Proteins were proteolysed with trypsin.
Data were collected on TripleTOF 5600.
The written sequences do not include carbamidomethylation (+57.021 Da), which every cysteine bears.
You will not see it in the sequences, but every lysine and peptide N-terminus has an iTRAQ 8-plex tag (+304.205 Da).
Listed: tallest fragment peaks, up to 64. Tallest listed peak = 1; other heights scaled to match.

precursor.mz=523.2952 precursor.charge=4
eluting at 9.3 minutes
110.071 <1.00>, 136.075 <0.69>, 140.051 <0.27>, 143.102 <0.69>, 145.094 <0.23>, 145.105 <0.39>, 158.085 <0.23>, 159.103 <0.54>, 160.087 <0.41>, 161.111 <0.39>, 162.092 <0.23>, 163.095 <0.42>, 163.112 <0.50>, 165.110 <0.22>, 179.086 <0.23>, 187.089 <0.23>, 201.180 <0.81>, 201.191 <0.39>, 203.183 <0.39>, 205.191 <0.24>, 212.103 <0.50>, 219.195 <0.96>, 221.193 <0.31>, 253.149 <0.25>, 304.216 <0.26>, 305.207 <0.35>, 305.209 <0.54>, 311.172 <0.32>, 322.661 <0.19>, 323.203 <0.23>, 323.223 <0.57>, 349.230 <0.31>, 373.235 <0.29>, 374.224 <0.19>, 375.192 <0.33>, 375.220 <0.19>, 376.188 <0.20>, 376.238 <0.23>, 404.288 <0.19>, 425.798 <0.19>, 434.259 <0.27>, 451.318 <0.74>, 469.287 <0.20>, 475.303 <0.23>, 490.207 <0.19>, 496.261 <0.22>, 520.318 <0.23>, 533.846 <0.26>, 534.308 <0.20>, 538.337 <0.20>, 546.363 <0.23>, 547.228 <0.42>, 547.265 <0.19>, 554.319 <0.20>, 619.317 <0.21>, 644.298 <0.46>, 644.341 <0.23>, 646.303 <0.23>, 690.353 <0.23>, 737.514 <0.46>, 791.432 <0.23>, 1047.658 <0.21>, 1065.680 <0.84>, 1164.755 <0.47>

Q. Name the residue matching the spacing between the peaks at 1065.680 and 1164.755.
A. The gap is 99.075, which matches valine (V), residue mass 99.068.

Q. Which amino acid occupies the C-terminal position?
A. Arginine, written R.

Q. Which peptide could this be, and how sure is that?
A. KLTNVPNAPGN[Deamidated]EAR
Certainty: 0.90

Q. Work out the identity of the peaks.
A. 305.209 -> tag ion, 322.661 -> y6++, 375.192 -> y3+, 425.798 -> b2++, 490.207 -> y4+, 547.265 -> y5+, 644.298 -> y6+, 737.514 -> b1+, 1047.658 -> b4-H2O+, 1065.680 -> b4+, 1164.755 -> b5+

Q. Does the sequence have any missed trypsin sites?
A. Yes; the enzyme missed 1, after K1.